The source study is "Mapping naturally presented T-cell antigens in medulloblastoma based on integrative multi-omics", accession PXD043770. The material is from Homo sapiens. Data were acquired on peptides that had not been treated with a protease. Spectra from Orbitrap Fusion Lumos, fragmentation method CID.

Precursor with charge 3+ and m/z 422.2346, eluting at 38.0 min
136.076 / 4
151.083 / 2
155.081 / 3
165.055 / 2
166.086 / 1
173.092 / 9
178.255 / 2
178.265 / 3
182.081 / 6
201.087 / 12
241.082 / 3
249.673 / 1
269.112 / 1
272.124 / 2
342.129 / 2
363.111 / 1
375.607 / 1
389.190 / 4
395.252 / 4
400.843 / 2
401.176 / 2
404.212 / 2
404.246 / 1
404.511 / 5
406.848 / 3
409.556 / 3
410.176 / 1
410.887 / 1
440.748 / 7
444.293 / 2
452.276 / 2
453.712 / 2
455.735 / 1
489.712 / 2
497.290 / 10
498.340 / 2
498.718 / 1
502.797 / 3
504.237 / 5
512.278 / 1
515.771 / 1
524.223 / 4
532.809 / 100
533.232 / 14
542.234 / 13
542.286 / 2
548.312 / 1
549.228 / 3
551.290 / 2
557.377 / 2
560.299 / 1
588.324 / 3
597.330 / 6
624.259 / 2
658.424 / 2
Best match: AEAITLAERKY (confidence 0.99)
PTMs: none
Theoretical neutral mass: 1263.6823 Da
Protein: Golgin subfamily A member 5 (GOLGA5, Q8TBA6)
Position in protein: 390-400
Measured neutral mass: 1263.682 Da
Order taken from the database: T5-K10
Assigned peaks: 136.076 is immonium Y | 173.092 is a_2+ | 182.081 is y_1+ | 201.087 is b_2+ | 272.124 is b_3+ | 440.748 is y_7++ | 497.290 is y_8++ | 532.809 is y_9++ | 588.324 is y_10-H2O++ | 597.330 is y_10++